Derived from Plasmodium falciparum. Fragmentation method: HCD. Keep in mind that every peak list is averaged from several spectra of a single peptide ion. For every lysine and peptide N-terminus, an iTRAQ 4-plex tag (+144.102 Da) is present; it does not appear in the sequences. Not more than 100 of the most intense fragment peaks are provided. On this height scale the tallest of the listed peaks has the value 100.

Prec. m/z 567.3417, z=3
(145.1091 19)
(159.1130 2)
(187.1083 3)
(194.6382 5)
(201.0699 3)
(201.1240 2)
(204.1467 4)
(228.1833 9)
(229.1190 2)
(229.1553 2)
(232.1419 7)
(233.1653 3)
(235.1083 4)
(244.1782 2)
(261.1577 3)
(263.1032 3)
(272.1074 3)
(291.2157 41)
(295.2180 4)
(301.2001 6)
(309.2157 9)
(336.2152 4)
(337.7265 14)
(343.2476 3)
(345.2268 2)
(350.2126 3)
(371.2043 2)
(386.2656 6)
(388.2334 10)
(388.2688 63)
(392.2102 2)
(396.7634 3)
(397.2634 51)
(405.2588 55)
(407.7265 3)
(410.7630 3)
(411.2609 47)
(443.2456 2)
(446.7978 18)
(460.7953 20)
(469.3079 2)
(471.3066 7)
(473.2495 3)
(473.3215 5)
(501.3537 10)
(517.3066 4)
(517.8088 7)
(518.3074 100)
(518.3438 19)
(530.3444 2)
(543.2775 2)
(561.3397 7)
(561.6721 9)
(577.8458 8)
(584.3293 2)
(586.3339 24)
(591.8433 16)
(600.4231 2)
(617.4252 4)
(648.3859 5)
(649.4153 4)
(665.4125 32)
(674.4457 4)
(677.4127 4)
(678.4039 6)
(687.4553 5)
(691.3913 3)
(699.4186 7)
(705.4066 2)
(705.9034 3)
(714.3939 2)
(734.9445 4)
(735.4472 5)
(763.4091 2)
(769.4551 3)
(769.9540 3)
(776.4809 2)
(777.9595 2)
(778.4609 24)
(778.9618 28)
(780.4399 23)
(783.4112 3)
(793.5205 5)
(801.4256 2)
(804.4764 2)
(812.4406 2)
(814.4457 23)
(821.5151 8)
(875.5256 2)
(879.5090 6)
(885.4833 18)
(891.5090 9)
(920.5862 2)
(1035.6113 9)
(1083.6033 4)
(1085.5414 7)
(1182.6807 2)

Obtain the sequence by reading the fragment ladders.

Converting the precursor at m/z 567.3417 (3+) to neutral mass gives 1699.003 Da.

Here is the y series, read from the C-terminus and starting from water plus a proton (19.018):
y1 291.2157: +272.1979 = K(+144.10)
y2 405.2588: +114.0431 = N
y3 518.3438: +113.0850 = L/I
y4 665.4125: +147.0687 = F
y5 780.4399: +115.0274 = D
y6 879.5090: +99.0691 = V
y8 1083.6033: +204.0943 = a gap consistent with F + G
End of the y ladder to MH+: 616.41 = an open gap

The b series is read from the N-terminus and starts from a proton (1.007):
b1 232.1419: +231.1346 = S with the terminal +144.10
b2 345.2268: +113.0849 = L/I
b3 617.4252: +272.1984 = K(+144.10)
b4 674.4457: +57.0205 = G
b5 821.5151: +147.0694 = F
b6 920.5862: +99.0711 = V
b7 1035.6113: +115.0251 = D
b8 1182.6807: +147.0694 = F
Final b -> MH+ less water: 499.32 = an open gap

The sequence assigned to this spectrum is SLKGFVDFLNK, and its computed mass is 1699.003 Da. Note that the steps do not separate L from I.

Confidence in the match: 99%
Fragment ions: 145.1091 intact tag, 204.1467 a1, 232.1419 b1, 233.1653 internal-FL-28, 235.1083 internal-DF-28, 261.1577 internal-FL, 263.1032 internal-DF, 291.2157 y1, 309.2157 b3(2+), 337.7265 b4(2+), 345.2268 b2, 388.2334 y2-17, 405.2588 y2, 411.2609 b5(2+), 460.7953 b6(2+), 518.3074 b7(2+), 518.3438 y3, 561.3397 p-18(3+), 561.6721 p-17(3+), 591.8433 b8(2+), 617.4252 b3, 648.3859 b9(2+), 665.4125 y4, 674.4457 b4, 678.4039 y9(2+), 705.4066 b10(2+), 705.9034 b10(2+)+i, 734.9445 y10(2+), 735.4472 y10(2+)+i, 763.4091 y5-17, 780.4399 y5, 793.5205 a5, 821.5151 b5, 879.5090 y6, 920.5862 b6, 1035.6113 b7, 1083.6033 y8, 1182.6807 b8